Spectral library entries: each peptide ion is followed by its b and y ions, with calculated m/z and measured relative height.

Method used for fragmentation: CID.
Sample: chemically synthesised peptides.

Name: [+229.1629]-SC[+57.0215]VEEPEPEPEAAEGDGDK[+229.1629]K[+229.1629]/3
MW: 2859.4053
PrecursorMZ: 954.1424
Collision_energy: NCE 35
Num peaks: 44
317.202 4 b1+
367.270 75 y2++
376.276 8 y1+
424.784 1 y3++
453.295 100 y4++
477.233 13 b2+
510.808 4 y5++
539.319 34 y6++
576.301 20 b3+
603.840 5 y7++
639.359 8 y8++
674.877 21 y9++
705.344 40 b4+
733.534 32 y2+
739.399 2 y10++
787.925 74 y11++
834.386 96 b5+
848.561 3 y3+
900.973 69 y13++
905.582 27 y4+
931.439 5 b6+
965.494 1 y14++
1014.020 86 y15++
1020.609 4 y5+
1060.482 74 b7+
1077.630 21 y6+
1078.542 18 y16++
1143.063 9 y17++
1157.535 1 b8+
1192.597 9 y18++
1206.673 11 y7+
1243.076 5 b19++
1272.612 5 y19++
1277.710 10 y8+
1286.577 46 b9+
1348.747 8 y9+
1477.790 2 y10+
1512.673 8 b11+
1574.843 14 y11+
1583.710 2 b12+
1654.747 2 b13+
1783.789 6 b14+
1800.938 3 y13+
1955.838 19 b16+

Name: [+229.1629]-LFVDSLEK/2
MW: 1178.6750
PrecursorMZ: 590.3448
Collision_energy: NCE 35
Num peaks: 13
276.155 10 y2+
343.254 13 b1+
345.687 31 y6++
389.239 4 y3+
419.221 4 y7++
476.271 73 y4+
490.323 20 b2+
690.367 6 y6+
704.418 100 b4+
791.450 32 b5+
837.435 14 y7+
904.534 34 b6+
1033.577 44 b7+

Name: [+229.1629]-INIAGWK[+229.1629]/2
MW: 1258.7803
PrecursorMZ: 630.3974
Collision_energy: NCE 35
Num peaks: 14
343.254 34 b1+
345.710 55 y4++
376.276 39 y1+
457.297 50 b2+
459.274 1 y6++
562.355 16 y2+
570.381 59 b3+
619.377 58 y3+
641.418 30 b4+
690.414 98 y4+
698.440 21 b5+
803.498 37 y5+
884.519 18 b6+
917.541 100 y6+

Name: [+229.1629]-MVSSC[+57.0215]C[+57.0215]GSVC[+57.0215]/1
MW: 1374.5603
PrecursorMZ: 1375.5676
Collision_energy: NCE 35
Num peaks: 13
460.279 28 b2+
547.311 36 b3+
582.201 3 y5+
634.343 25 b4+
742.232 2 y6+
794.374 30 b5+
829.264 1 y7+
916.296 3 y8+
954.404 28 b6+
1011.426 31 b7+
1015.364 4 y9+
1098.458 100 b8+
1197.526 61 b9+

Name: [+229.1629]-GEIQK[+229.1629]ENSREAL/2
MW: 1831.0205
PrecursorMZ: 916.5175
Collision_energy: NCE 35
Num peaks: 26
287.192 2 b1+
416.234 30 b2+
488.283 5 y4+
529.318 13 b3+
572.342 3 b6++
575.315 14 y5+
588.333 3 y8++
629.364 11 b7++
652.362 7 y9++
657.377 17 b4+
672.880 21 b8++
689.358 50 y6+
708.904 45 y10++
750.930 54 b9++
773.425 10 y11++
815.452 100 b10++
818.400 19 y7+
850.970 97 b11++
1014.635 15 b5+
1143.677 41 b6+
1175.658 15 y8+
1257.720 17 b7+
1303.717 13 y9+
1344.752 6 b8+
1416.801 21 y10+
1545.843 4 y11+